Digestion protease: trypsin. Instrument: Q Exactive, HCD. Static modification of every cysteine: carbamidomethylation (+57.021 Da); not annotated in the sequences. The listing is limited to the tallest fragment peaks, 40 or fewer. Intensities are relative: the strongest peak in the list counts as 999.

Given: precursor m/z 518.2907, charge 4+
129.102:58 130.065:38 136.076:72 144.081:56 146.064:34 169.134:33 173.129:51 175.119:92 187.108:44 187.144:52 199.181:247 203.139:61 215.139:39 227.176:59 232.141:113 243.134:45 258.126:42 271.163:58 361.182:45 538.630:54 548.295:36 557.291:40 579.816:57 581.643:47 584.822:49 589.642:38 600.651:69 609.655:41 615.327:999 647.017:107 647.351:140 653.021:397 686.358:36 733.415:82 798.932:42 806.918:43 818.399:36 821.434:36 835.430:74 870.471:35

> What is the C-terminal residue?
Arginine [R].

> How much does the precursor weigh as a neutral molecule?
2069.134 Da, found by subtracting 1.00728 from the m/z and multiplying the difference by 4.

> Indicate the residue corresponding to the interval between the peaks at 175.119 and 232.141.
Delta = 57.022; match: glycine (G) (residue mass 57.021).

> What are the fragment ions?
175.119 is y1; 187.144 is int. LT-CO; 199.181 is a2; 215.139 is int. LT; 227.176 is b2; 232.141 is y2; 243.134 is int. LE; 361.182 is y3; 538.630 is y14+++; 579.816 is y10++; 581.643 is y15+++; 653.021 is y17+++; 798.932 is y14-NH3++; 818.399 is y7

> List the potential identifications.
LLTEREVAALRSQLEEGR [0.99]

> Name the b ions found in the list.
b2.

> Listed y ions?
y1, y2, y3, y7, y10, y14, y15 and y17.

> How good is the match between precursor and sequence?
The calculated value is m/z 518.2880, and the resulting error is +5.2 ppm.